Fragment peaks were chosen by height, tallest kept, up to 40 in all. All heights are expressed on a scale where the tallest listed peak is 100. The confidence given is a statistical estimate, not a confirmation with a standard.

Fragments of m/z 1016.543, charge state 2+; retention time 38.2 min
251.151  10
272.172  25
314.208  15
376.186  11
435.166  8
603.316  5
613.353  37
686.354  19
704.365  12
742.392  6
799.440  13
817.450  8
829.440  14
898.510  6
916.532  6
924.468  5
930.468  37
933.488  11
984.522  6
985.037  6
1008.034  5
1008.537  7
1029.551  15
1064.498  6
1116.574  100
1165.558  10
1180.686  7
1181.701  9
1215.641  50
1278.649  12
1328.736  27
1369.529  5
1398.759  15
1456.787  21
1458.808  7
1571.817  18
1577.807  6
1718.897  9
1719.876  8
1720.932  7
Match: TVLFDGALVSVTSEPLMPR (high, 99%)
PTMs: none
Molecular formula: C91H150N22O28S
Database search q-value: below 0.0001
From protein: SNF2/helicase domain protein (MXAN_2258, Q1DA44)
Location: 211-229
Precursor neutral mass: 2031.071 Da
Order not fixed by the main ion series: T1-L3, G6-A7, P15-M17, P18-R19
Interpreted peaks: 272.172 (y2); 314.208 (b3); 376.186 (int. LFD); 613.353 (y5); 686.354 (b7-18); 704.365 (b7); 742.392 (y6); 799.440 (b8-18); 817.450 (b8); 829.440 (y7); 898.510 (b9-18); 916.532 (b9); 930.468 (y8); 1008.034 (precursor-17^2); 1008.537 (precursor-17^2+i); 1029.551 (y9); 1116.574 (y10); 1215.641 (y11); 1328.736 (y12); 1456.787 (y14); 1571.817 (y15); 1718.897 (y16)

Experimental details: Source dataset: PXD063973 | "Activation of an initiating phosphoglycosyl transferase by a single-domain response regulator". The sample is from Myxococcus xanthus DK 1622. Recorded for this sample: strain: DK1622 background; material: cells. Proteins were proteolysed with trypsin. The spectra come from Orbitrap Exploris 480, and fragmentation was by HCD.